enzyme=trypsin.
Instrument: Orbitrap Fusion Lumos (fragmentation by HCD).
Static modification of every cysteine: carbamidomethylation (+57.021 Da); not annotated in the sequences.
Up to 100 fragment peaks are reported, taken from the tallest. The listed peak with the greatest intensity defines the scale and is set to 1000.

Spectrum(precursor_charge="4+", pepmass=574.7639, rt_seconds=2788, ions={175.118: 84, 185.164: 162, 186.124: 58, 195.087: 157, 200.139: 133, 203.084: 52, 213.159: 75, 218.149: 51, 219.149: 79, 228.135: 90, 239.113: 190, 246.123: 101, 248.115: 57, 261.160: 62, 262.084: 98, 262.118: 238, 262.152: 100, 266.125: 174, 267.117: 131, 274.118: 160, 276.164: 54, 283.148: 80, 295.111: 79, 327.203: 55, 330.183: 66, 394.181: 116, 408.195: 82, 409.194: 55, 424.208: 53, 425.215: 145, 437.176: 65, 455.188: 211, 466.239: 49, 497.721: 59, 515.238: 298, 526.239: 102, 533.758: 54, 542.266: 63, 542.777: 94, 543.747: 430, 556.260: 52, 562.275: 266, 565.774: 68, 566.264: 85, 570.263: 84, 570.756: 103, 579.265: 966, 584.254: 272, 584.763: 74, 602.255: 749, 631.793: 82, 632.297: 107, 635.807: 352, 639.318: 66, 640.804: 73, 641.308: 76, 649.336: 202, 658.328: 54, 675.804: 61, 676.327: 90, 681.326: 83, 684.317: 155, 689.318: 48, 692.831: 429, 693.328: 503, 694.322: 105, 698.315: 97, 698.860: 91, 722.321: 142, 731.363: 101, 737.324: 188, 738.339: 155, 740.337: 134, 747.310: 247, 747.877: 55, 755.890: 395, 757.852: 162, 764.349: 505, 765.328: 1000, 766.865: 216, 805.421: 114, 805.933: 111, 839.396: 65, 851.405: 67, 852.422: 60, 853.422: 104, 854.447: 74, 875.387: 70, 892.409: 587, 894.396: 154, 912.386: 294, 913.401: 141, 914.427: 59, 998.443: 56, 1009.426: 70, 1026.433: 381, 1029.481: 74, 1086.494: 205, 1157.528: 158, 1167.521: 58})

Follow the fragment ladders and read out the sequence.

The neutral mass of the precursor (m/z 574.7639, 4+) is 2295.026 Da.

Take water plus a proton (19.018) as the start and read the y series from the C-terminus:
y1 175.118: +156.100 = R
y2 262.152: +87.034 = S
y3 425.215: +163.063 = Y
y4 562.275: +137.060 = H
y6 764.349: +202.074 = a gap (could be A + M, or D + S, in either order)
y7 892.409: +128.060 = Q
y8 1029.481: +137.072 = H
y9 1086.494: +57.013 = G
y10 1157.528: +71.034 = A
Last y ion to MH+: 1138.51 = a gap (residues unknown)

The b ladder begins at 1.007 (a proton) and is read from the N-terminus:
b2 239.113: +238.106 = a gap (could be H + T, in either order)
b4 455.188: +216.075 = a gap (could be D + T, or E + S, in either order)
b5 602.255: +147.067 = F
b6 765.328: +163.073 = Y
b7 912.386: +147.058 = F
b8 1026.433: +114.047 = N

b 1026.433 plus y 1157.528 differs from the neutral mass plus two protons by 113.08 = L/I

That gives {238.106}{216.075}FYFNLAGHQ{202.074}HYSR; these steps do not settle the rest. Leu and Ile weigh the same, so both are written L.

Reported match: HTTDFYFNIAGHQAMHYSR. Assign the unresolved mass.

238.106: HT, 238.107 by calculation
216.075: TD, 216.075 by calculation
202.074: AM, 202.078 by calculation
The whole peptide comes to 2295.028 Da, against 2295.026 measured.

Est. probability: 0.99
Assigned peaks: y1+ = 175.12, internal GH = 195.09, internal NI-CO = 200.14, internal AM = 203.08, internal NI = 228.14, b2+ = 239.11, internal FN = 262.12, y2+ = 262.15, internal HQ = 266.13, internal AGHQ = 394.18, y11+++ = 424.21, y3+ = 425.22, b4-H2O+ = 437.18, b4+ = 455.19, y8++ = 515.24, y9++ = 543.75, y4+ = 562.28, b9++ = 570.26, y10-NH3++ = 570.76, y10++ = 579.27, b5-H2O+ = 584.25, b5+ = 602.26, y11++ = 635.81, y12-NH3++ = 684.32, y12++ = 692.83, y12++ M+1 = 693.33, a6+ = 737.32, b6-H2O+ = 747.31, b13-H2O++ = 757.85, y6+ = 764.35, b6+ = 765.33, y14-NH3++ = 839.40, y7-NH3+ = 875.39, y7+ = 892.41, b7+ = 912.39, a8+ = 998.44, b17-NH3++ = 1009.43, b8+ = 1026.43, y8+ = 1029.48, y9+ = 1086.49, y10+ = 1157.53